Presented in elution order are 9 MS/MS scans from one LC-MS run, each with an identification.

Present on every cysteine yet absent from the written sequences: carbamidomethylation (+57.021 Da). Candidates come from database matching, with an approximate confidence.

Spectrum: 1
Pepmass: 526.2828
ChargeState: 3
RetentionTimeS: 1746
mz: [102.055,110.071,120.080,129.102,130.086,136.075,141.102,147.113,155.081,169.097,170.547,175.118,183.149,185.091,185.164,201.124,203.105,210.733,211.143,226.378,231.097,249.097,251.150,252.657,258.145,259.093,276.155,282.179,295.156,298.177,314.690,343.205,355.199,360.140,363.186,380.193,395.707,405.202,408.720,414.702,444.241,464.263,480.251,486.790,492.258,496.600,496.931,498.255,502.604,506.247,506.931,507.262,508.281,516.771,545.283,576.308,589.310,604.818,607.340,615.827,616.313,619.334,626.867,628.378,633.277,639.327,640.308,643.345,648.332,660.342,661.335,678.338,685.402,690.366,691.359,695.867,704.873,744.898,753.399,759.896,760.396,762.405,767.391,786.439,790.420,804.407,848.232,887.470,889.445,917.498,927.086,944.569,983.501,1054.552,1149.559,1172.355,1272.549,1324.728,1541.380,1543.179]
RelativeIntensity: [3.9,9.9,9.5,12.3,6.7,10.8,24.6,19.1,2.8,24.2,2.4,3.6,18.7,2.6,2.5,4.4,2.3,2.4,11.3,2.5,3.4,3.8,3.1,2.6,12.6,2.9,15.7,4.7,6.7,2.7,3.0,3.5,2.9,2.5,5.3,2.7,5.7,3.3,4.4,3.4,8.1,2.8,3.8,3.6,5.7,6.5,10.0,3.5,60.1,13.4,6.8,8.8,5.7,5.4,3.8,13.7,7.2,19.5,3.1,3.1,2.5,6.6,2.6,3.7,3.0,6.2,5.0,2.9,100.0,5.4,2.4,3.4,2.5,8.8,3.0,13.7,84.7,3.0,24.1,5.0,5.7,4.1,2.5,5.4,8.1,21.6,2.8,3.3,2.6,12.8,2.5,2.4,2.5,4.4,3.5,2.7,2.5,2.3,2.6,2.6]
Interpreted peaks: 147.11: y1, 276.16: y2, 405.20: y3, 203.11: y3^2+, 506.25: y4, 619.33: y5, 690.37: y6, 804.41: y7, 917.50: y8, 1054.55: y9, 576.31: y10^2+, 604.82: y11^2+, 648.33: y12^2+, 704.87: y13^2+, 753.40: y14^2+, 502.60: y14^3+, 169.10: b2, 282.18: b3, 660.34: b7, 887.47: b9, 444.24: b9^2+, 129.10: y1-H2O, 130.09: y1-NH3, 258.15: y2-H2O, 639.33: y12-H2O^2+, 695.87: y13-H2O^2+, 141.10: a2, 155.08: internal GP, 183.15: internal PL-CO, 201.12: internal LS, 211.14: internal PL, 231.10: internal TE, 251.15: internal HI, 259.09: internal EE, 298.18: internal PLS, 355.20: internal PLSG, 360.14: internal TEE, 589.31: internal PLSGPH, 102.06: imm E, 110.07: imm H
Putative peptide: APLSGPHINAITEEK
Match confidence: 99%
Calculated monoisotopic mass: 1575.8257 Da
Bonds covered: 14 of 14
Precursor neutral mass: 1575.827 Da
Order not fixed by the main ion series: none

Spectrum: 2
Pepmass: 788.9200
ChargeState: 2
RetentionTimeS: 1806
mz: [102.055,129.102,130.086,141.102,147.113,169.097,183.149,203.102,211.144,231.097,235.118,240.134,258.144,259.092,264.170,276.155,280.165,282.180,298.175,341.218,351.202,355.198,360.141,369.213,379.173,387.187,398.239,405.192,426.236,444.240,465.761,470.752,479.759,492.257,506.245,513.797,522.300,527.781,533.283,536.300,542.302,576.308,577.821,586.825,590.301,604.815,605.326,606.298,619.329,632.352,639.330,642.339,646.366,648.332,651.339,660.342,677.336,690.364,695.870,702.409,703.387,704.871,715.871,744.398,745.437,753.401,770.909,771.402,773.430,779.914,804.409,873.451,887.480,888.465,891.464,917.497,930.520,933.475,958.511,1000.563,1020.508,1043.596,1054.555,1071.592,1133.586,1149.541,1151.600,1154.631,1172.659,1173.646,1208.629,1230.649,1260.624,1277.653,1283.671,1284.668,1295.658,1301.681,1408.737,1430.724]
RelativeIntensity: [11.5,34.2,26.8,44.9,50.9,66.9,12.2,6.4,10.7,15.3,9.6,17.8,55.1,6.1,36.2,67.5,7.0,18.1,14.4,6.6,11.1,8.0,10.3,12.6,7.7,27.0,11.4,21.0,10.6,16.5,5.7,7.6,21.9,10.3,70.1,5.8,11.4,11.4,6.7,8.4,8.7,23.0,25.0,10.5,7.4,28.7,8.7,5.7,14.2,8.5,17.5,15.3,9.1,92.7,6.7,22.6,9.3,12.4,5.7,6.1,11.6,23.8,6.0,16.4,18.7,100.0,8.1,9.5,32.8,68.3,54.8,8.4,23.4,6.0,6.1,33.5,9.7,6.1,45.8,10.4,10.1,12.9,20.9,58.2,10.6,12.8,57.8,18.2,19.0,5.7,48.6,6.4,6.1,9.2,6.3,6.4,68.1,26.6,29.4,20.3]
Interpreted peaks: 147.11: y1, 276.16: y2, 405.19: y3, 506.25: y4, 619.33: y5, 690.36: y6, 804.41: y7, 917.50: y8, 1054.56: y9, 527.78: y9^2+, 1151.60: y10, 576.31: y10^2+, 1208.63: y11, 604.82: y11^2+, 1295.66: y12, 648.33: y12^2+, 1408.74: y13, 704.87: y13^2+, 753.40: y14^2+, 169.10: b2, 282.18: b3, 369.21: b4, 426.24: b5, 660.34: b7, 773.43: b8, 887.48: b9, 444.24: b9^2+, 958.51: b10, 479.76: b10^2+, 1071.59: b11, 536.30: b11^2+, 586.83: b12^2+, 1301.68: b13, 651.34: b13^2+, 1430.72: b14, 715.87: b14^2+, 129.10: y1-H2O, 130.09: y1-NH3, 258.14: y2-H2O, 387.19: y3-H2O, 1133.59: y10-H2O, 1277.65: y12-H2O, 639.33: y12-H2O^2+, 695.87: y13-H2O^2+, 744.40: y14-H2O^2+, 264.17: b3-H2O, 351.20: b4-H2O, 642.34: b7-H2O, 470.75: b10-H2O^2+, 1154.63: b12-H2O, 577.82: b12-H2O^2+, 1283.67: b13-H2O, 1284.67: b13-NH3, 141.10: a2, 341.22: a4, 398.24: a5, 632.35: a7, 745.44: a8, 930.52: a10, 1043.60: a11, 779.91: precursor-H2O^2+, 183.15: internal PL-CO, 203.10: internal TE-CO, 211.14: internal PL, 231.10: internal TE, 235.12: internal PH, 259.09: internal EE, 280.17: internal PLS-H2O, 298.18: internal PLS, 355.20: internal PLSG, 360.14: internal TEE, 379.17: internal SGPH, 533.28: internal PHINA, 646.37: internal PHINAI, 102.06: imm E
Putative peptide: APLSGPHINAITEEK
Match confidence: 99%
Calculated monoisotopic mass: 1575.8257 Da
Bonds covered: 14 of 14
Precursor neutral mass: 1575.825 Da
Order not fixed by the main ion series: none

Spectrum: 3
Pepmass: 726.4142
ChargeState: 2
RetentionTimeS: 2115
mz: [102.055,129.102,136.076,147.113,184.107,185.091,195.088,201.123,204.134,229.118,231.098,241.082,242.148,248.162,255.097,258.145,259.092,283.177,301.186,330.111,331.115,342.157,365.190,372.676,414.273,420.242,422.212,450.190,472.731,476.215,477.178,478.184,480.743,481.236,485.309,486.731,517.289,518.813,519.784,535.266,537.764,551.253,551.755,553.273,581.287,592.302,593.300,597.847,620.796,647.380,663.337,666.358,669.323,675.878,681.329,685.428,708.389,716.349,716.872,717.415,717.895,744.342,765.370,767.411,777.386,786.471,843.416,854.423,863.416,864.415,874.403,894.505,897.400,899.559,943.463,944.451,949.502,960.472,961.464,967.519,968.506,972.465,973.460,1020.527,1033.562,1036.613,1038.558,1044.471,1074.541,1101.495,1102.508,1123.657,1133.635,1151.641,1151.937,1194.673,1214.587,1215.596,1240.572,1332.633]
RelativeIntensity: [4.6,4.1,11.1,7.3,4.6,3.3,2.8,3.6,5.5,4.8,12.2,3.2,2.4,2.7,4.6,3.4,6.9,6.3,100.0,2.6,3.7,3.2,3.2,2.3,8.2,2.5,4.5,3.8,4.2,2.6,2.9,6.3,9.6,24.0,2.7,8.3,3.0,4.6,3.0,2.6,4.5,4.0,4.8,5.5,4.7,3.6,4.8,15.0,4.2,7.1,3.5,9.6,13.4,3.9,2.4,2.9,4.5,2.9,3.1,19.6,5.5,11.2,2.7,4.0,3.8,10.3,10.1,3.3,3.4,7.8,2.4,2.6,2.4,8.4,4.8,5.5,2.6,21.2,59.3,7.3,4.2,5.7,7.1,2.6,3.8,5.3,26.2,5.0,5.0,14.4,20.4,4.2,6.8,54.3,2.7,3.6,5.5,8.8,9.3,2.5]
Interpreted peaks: 147.11: y1, 204.13: y2, 301.19: y3, 414.27: y4, 485.31: y5, 685.43: y7, 786.47: y8, 899.56: y9, 1036.61: y10, 518.81: y10^2+, 1194.67: y12, 597.85: y12^2+, 647.38: y13^2+, 258.15: b3, 553.27: b6, 666.36: b7, 767.41: b8, 854.42: b9, 967.52: b10, 1038.56: b11, 519.78: b11^2+, 1151.64: b12, 129.10: y1-H2O, 283.18: y3-H2O, 535.27: b6-H2O, 949.50: b10-H2O, 1133.64: b12-H2O, 717.42: precursor-H2O^2+, 717.90: precursor-NH3^2+, 201.12: internal SL
Putative peptide: TGVGTHLTSLALPGK
Match confidence: 99%
Calculated monoisotopic mass: 1450.8144 Da
Bonds covered: 12 of 14
Precursor neutral mass: 1450.814 Da
Order not fixed by the main ion series: T1-G2, G4-T5
Likely also present: GHFPAAYVEELPSNAGNTATK (3+, m/z 725.35): 195.09: b2, 248.16: y2, 342.16: b3, 420.24: y4, 581.29: b6, 744.34: b7, 843.42: b8, 960.47: y10, 1101.50: b10, 1214.59: b11

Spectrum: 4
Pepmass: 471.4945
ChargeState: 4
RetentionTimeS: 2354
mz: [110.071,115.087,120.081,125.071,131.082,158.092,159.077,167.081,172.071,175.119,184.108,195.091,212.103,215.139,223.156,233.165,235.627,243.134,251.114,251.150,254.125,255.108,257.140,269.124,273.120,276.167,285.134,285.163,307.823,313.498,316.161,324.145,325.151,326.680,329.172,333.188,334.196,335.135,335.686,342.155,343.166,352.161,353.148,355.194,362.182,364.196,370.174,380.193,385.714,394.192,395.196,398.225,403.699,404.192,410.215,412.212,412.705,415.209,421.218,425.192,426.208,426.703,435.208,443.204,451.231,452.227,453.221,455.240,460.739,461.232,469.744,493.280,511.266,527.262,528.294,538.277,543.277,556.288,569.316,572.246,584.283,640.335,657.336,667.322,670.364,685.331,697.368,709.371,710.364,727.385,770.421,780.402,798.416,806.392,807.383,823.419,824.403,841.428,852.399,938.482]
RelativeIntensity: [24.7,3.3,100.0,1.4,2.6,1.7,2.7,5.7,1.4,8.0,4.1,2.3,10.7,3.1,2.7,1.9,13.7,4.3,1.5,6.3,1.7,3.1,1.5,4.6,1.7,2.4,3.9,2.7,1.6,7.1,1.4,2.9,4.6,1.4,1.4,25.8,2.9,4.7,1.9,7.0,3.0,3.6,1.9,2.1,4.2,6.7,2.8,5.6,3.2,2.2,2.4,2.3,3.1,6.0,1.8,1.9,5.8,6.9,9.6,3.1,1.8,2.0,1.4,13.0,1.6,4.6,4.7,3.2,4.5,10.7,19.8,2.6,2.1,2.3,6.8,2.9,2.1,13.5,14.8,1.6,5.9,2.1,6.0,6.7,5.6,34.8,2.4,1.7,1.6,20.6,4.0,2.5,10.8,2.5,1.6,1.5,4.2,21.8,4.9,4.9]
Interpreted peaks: 175.12: y1, 276.17: y2, 333.19: y3, 235.63: y4^2+, 569.32: y5, 285.16: y5^2+, 670.36: y6, 335.69: y6^2+, 727.39: y7, 364.20: y7^2+, 243.13: y7^3+, 841.43: y8, 421.22: y8^2+, 938.48: y9, 469.74: y9^2+, 313.50: y9^3+, 543.28: y10^2+, 159.08: b2, 443.20: b4, 556.29: b5, 685.33: b6, 343.17: b6^2+, 798.42: b7, 158.09: y1-NH3, 316.16: y3-NH3, 453.22: y4-NH3, 326.68: y6-H2O^2+, 709.37: y7-H2O, 710.36: y7-NH3, 355.19: y7-H2O^2+, 823.42: y8-H2O, 824.40: y8-NH3, 412.21: y8-H2O^2+, 412.71: y8-NH3^2+, 460.74: y9-H2O^2+, 461.23: y9-NH3^2+, 425.19: b4-H2O, 538.28: b5-H2O, 667.32: b6-H2O, 780.40: b7-H2O, 131.08: a2, 415.21: a4, 528.29: a5, 657.34: a6, 770.42: a7, 172.07: internal NG, 184.11: internal PN-CO, 212.10: internal PN, 223.16: internal HL-CO, 251.15: internal HL, 255.11: internal NGT-H2O, 257.14: internal FH-CO, 269.12: internal PNG, 273.12: internal NGT, 285.13: internal FH, 342.16: internal GFH, 362.18: internal HLE-H2O, 370.17: internal PNGT, 380.19: internal HLE, 455.24: internal GFHL, 493.28: internal HLEI, 527.26: internal FHLE, 110.07: imm H, 120.08: imm F
Putative peptide: TGFHLEIFPNGTVHGTR
Match confidence: 99%
Calculated monoisotopic mass: 1881.9486 Da
Bonds covered: 14 of 16
Precursor neutral mass: 1881.949 Da
Order not fixed by the main ion series: T1-G2, F3-H4

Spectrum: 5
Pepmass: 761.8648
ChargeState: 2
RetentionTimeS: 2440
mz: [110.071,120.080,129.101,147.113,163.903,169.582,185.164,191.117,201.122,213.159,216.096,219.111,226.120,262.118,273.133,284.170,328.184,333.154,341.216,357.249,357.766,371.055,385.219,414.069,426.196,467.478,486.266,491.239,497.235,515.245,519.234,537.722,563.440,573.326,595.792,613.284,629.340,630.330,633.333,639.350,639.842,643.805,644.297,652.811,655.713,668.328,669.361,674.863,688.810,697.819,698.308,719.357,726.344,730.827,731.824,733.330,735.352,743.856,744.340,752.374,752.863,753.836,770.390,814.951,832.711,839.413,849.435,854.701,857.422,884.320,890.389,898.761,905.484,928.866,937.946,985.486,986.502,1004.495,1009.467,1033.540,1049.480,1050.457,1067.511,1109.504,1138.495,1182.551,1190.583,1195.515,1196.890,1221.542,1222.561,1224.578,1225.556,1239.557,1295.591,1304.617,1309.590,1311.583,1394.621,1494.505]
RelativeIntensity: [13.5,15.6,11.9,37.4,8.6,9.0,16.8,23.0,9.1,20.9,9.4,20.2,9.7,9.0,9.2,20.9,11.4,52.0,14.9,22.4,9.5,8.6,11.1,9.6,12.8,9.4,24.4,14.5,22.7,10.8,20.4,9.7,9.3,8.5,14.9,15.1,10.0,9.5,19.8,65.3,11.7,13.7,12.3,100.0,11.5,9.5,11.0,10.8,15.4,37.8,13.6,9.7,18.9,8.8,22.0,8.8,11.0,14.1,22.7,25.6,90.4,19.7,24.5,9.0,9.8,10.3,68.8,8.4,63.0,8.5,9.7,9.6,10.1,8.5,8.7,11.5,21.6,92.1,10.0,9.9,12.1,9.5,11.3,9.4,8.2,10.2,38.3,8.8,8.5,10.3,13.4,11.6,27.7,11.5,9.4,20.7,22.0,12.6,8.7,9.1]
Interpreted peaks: 147.11: y1, 284.17: y2, 385.22: y3, 486.27: y4, 633.33: y5, 770.39: y6, 857.42: y7, 1004.50: y8, 1190.58: y9, 595.79: y9^2+, 1304.62: y10, 652.81: y10^2+, 726.34: y11^2+, 219.11: b2, 333.15: b3, 519.23: b4, 890.39: b7, 1138.50: b9, 1239.56: b10, 688.81: b11^2+, 129.10: y1-H2O, 752.37: y6-H2O, 839.41: y7-H2O, 643.81: y10-H2O^2+, 644.30: y10-NH3^2+, 1221.54: b10-H2O, 191.12: a2, 491.24: a4, 752.86: precursor-H2O^2+, 262.12: internal FN, 110.07: imm H, 120.08: imm F
Putative peptide: AFNWFSHFTTHK
Match confidence: 99%
Calculated monoisotopic mass: 1521.7153 Da
Bonds covered: 11 of 11
Precursor neutral mass: 1521.715 Da
Order not fixed by the main ion series: none

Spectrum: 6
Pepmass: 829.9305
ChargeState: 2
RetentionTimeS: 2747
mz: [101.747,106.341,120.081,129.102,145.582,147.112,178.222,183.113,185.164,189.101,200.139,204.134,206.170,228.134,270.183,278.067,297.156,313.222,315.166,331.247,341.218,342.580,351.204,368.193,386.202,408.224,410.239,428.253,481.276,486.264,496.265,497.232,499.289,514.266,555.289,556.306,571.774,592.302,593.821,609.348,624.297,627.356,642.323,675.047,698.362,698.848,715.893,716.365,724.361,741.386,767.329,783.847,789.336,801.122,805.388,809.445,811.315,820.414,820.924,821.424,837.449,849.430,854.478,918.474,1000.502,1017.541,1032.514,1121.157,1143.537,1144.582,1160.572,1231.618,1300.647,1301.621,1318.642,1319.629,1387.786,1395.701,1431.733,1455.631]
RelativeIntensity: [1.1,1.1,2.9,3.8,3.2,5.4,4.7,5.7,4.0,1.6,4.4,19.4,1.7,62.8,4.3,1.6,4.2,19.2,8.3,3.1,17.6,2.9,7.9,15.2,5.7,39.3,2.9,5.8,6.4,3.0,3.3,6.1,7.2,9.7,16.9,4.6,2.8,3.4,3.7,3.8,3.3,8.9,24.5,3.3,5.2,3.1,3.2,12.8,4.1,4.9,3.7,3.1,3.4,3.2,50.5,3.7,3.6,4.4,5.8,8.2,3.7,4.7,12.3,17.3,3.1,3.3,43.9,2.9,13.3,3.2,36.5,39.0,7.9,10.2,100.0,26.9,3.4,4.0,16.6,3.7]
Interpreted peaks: 147.11: y1, 204.13: y2, 351.20: y3, 408.22: y4, 555.29: y5, 642.32: y6, 805.39: y7, 918.47: y8, 1032.51: y9, 1160.57: y10, 1231.62: y11, 1318.64: y12, 1431.73: y13, 716.37: y13^2+, 228.13: b3, 341.22: b4, 428.25: b5, 499.29: b6, 627.36: b7, 741.39: b8, 854.48: b9, 1017.54: b10, 129.10: y1-H2O, 1143.54: y10-NH3, 571.77: y10-H2O^2+, 1300.65: y12-H2O, 1301.62: y12-NH3, 410.24: b5-H2O, 481.28: b6-H2O, 724.36: b8-NH3, 837.45: b9-NH3, 1000.50: b10-NH3, 200.14: a3, 313.22: a4, 820.92: precursor-H2O^2+, 821.42: precursor-NH3^2+, 270.18: internal GVI, 120.08: imm F
Putative peptide: AGVISAQNIYSFGFGK
Match confidence: 99%
Calculated monoisotopic mass: 1657.8464 Da
Bonds covered: 13 of 15
Precursor neutral mass: 1657.846 Da
Order not fixed by the main ion series: A1-V3

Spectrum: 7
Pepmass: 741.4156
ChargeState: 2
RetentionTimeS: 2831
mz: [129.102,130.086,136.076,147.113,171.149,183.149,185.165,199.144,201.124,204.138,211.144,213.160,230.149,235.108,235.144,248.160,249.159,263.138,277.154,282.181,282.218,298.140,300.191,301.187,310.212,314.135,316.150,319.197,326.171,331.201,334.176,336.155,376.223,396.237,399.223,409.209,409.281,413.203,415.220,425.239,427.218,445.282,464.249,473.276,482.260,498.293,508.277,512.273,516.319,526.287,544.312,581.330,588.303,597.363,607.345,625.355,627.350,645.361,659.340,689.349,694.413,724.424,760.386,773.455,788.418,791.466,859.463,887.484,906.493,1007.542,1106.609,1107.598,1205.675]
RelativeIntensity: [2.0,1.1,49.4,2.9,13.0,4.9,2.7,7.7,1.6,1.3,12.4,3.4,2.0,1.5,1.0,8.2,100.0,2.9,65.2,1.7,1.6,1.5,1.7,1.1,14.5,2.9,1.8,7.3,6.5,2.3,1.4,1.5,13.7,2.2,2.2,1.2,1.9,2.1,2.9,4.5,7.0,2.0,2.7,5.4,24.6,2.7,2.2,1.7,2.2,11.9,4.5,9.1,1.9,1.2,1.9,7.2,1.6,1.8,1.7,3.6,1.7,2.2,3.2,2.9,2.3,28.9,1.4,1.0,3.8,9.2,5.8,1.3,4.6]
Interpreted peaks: 147.11: y1, 248.16: y2, 319.20: y3, 482.26: y4, 581.33: y5, 694.41: y6, 791.47: y7, 396.24: y7^2+, 906.49: y8, 1007.54: y9, 1106.61: y10, 1205.68: y11, 277.15: b2, 376.22: b3, 788.42: b7, 129.10: y1-H2O, 130.09: y1-NH3, 230.15: y2-H2O, 301.19: y3-H2O, 464.25: y4-H2O, 773.46: y7-H2O, 249.16: a2, 171.15: internal VV-CO, 183.15: internal PL-CO, 185.17: internal IV-CO, 199.14: internal VV, 201.12: internal VT, 211.14: internal PL, 213.16: internal IV, 235.11: internal YA, 235.14: internal VY-CO, 263.14: internal VY, 282.18: internal VVT-H2O, 298.14: internal VTD-H2O, 300.19: internal VVT, 310.21: internal PLV, 314.14: internal TDP, 316.15: internal VTD, 326.17: internal DPL, 334.18: internal VYA, 336.16: internal YAT, 413.20: internal VTDP, 415.22: internal VVTD, 425.24: internal DPLV, 427.22: internal TDPL, 473.28: internal PLVY, 544.31: internal PLVYA, 645.36: internal PLVYAT, 136.08: imm Y
Putative peptide: YIVVTDPLVYATK
Match confidence: 99%
Calculated monoisotopic mass: 1480.8177 Da
Bonds covered: 11 of 12
Precursor neutral mass: 1480.817 Da
Order not fixed by the main ion series: Y1-I2

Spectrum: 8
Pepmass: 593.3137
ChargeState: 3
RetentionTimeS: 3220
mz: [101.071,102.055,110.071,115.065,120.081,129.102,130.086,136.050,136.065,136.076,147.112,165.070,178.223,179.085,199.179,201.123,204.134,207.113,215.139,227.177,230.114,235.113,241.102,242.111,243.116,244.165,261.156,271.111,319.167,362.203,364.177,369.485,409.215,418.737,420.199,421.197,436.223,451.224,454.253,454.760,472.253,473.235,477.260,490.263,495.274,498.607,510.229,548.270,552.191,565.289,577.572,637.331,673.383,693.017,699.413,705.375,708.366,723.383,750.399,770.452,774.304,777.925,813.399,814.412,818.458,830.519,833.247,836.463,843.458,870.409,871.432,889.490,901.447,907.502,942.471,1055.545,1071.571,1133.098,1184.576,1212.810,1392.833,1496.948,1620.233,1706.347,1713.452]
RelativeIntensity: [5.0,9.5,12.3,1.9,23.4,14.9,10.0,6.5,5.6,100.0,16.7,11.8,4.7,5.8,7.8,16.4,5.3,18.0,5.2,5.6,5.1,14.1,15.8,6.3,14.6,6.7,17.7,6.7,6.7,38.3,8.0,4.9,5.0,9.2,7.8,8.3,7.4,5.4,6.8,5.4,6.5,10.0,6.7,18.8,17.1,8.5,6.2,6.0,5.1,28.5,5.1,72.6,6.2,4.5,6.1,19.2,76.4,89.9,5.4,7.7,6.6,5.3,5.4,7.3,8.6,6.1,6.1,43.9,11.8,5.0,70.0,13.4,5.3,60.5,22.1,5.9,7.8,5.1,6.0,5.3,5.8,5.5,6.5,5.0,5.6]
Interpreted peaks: 147.11: y1, 204.13: y2, 261.16: y3, 362.20: y4, 490.26: y5, 637.33: y6, 319.17: y6^2+, 708.37: y7, 871.43: y8, 436.22: y8^2+, 942.47: y9, 1055.55: y10, 1184.58: y11, 495.27: b4, 723.38: b6, 836.46: b7, 418.74: b7^2+, 907.50: b8, 454.25: b8^2+, 129.10: y1-H2O, 130.09: y1-NH3, 472.25: y5-H2O, 473.24: y5-NH3, 364.18: b3-H2O, 477.26: b4-H2O, 705.38: b6-H2O, 818.46: b7-H2O, 889.49: b8-H2O, 750.40: b13-H2O^2+, 230.11: internal QT, 101.07: imm Q, 102.06: imm E, 110.07: imm H, 120.08: imm F, 136.08: imm Y
Putative peptide: HPFIVELAYAFQTGGK
Match confidence: 99%
Calculated monoisotopic mass: 1776.9199 Da
Bonds covered: 12 of 15
Precursor neutral mass: 1776.919 Da
Order not fixed by the main ion series: H1-I4

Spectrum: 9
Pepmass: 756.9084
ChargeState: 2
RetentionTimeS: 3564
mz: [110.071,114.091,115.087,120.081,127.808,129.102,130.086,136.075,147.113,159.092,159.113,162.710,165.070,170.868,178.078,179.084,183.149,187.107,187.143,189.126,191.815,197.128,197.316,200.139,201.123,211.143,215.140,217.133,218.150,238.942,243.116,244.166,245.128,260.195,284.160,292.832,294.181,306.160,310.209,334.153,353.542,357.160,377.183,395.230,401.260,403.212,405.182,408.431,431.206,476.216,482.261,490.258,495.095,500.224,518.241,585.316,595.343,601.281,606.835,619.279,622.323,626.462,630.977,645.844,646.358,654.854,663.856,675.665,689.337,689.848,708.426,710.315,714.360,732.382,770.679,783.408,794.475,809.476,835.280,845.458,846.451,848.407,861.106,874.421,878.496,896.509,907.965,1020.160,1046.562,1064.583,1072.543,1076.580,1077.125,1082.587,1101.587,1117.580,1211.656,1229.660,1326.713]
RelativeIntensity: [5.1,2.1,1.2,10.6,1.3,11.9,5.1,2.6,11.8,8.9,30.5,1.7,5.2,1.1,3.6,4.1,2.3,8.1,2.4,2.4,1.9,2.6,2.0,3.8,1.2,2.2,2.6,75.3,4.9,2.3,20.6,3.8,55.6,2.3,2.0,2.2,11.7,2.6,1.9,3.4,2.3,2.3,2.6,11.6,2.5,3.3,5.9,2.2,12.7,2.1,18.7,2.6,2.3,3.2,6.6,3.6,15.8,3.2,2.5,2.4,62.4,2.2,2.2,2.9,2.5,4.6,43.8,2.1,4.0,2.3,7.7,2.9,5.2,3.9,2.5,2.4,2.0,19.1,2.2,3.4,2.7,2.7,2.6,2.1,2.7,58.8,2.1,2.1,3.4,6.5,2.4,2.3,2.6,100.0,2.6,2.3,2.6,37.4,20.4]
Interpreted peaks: 147.11: y1, 294.18: y2, 395.23: y3, 482.26: y4, 595.34: y5, 708.43: y6, 809.48: y7, 896.51: y8, 1082.59: y9, 1229.66: y10, 1326.71: y11, 663.86: y11^2+, 187.11: b2, 284.16: b3, 129.10: y1-H2O, 130.09: y1-NH3, 878.50: y8-H2O, 1064.58: y9-H2O, 1211.66: y10-H2O, 654.85: y11-H2O^2+, 159.11: a2, 187.14: internal TL-CO, 197.13: internal VP, 201.12: internal LS, 215.14: internal TL, 217.13: internal PF-CO, 245.13: internal PF, 306.16: internal FW-CO, 334.15: internal FW, 431.21: internal PFW, 518.24: internal PFWS, 120.08: imm F, 159.09: imm W
Putative peptide: SVPFWSTLLSTFK
Match confidence: 99%
Calculated monoisotopic mass: 1511.8024 Da
Bonds covered: 11 of 12
Precursor neutral mass: 1511.802 Da
Order not fixed by the main ion series: S1-V2

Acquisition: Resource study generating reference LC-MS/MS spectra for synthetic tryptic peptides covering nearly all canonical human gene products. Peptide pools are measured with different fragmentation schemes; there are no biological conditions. Recorded for this sample: run type: standard. The spectra were recorded with HCD fragmentation. Material: synthetic peptides.